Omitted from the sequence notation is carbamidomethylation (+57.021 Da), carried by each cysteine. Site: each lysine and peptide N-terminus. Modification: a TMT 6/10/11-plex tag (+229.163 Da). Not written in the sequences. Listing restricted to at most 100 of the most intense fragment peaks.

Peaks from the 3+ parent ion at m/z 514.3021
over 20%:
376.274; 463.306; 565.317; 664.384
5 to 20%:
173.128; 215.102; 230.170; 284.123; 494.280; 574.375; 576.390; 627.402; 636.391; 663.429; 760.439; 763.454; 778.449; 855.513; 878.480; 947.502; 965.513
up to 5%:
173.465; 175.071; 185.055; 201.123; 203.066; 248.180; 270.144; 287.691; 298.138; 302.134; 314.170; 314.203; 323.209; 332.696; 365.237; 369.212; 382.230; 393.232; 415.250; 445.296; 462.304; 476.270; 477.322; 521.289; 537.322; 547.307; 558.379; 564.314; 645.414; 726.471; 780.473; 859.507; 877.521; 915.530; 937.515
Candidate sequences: {"YTAVVDSLSK": "99%"}
Elemental formula: C64[13C]8H119N13[15N]2O21 | Precursor mass error: -4.5 ppm | Backbone bonds with an ion: 9 of 9 | Order not fixed by the main ion series: none
Marked peaks: 173.128 [internal SL-CO], 175.071 [internal DS-CO], 185.055 [internal DS-H2O], 201.123 [internal SL], 203.066 [internal DS], 215.102 [internal VD], 230.170 [whole tag], 284.123 [internal VDS-H2O], 302.134 [internal VDS], 314.170 [internal VVD], 323.209 [y4-H2O++], 365.237 [a1+], 376.274 [y1+], 393.232 [b1+], 445.296 [y2-H2O+], 463.306 [y2+], 476.270 [b2-H2O+], 494.280 [b2+], 537.322 [a3+], 547.307 [b3-H2O+], 558.379 [y3-H2O+], 565.317 [b3+], 576.390 [y3+], 636.391 [a4+], 645.414 [y4-H2O+], 663.429 [y4+], 664.384 [b4+], 760.439 [y5-H2O+], 763.454 [b5+], 778.449 [y5+], 859.507 [y6-H2O+], 877.521 [y6+], 878.480 [b6+], 937.515 [a7+], 947.502 [b7-H2O+], 965.513 [b7+]
Further peaks fit a co-eluting peptide: GQVLVELPTK (3+), giving 415.250 [b2+], 477.322 [y2+], 574.375 [y3+], 627.402 [b4+], 726.471 [b5+], 855.513 [b6+]

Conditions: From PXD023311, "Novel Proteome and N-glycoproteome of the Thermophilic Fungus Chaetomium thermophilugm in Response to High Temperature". This sample is of Thermochaetoides thermophila origin. The protease here was trypsin. Which instrument and fragmentation? Q Exactive Plus and HCD.